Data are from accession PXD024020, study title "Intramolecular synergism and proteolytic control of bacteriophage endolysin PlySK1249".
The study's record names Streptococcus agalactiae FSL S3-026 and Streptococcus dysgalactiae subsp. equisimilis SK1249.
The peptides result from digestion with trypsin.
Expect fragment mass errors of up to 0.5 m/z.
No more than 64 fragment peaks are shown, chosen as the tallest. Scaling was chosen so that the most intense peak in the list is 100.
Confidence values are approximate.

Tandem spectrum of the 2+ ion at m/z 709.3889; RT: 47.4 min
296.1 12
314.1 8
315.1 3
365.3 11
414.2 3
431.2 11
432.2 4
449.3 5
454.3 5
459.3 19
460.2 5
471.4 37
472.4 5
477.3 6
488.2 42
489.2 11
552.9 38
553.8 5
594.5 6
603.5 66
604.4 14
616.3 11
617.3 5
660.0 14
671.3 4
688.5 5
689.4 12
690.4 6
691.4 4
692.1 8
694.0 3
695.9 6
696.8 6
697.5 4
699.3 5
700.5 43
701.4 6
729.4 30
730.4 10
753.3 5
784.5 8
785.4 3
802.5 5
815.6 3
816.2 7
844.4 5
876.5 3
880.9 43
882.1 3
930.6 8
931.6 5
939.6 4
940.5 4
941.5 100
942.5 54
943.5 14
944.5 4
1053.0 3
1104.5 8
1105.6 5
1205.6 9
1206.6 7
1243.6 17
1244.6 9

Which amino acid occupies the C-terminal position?
R, that is, arginine.

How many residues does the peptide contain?
It has 12 residues.

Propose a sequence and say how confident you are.
VLTYPDLKPTDR (0.99)

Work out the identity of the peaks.
296.1	b3-H2O
314.1	b3
365.3	y6²⁺
449.3	a4
459.3	b4-H2O
471.4	y8²⁺
477.3	b4
488.2	y4
489.2	y4 iso1
552.9	y9²⁺
603.5	y10²⁺
616.3	y5
617.3	y5 iso1
660.0	y11²⁺
671.3	b6-H2O
689.4	b6
690.4	b6 iso1
700.5	p-H2O²⁺
729.4	y6
730.4	y6 iso1
784.5	b7-H2O
785.4	b7-H2O iso1
802.5	b7
844.4	y7
930.6	b8
931.6	b8 iso1
941.5	y8
942.5	y8 iso1
1104.5	y9
1105.6	y9 iso1
1205.6	y10
1206.6	y10 iso1
1243.6	b11
1244.6	b11 iso1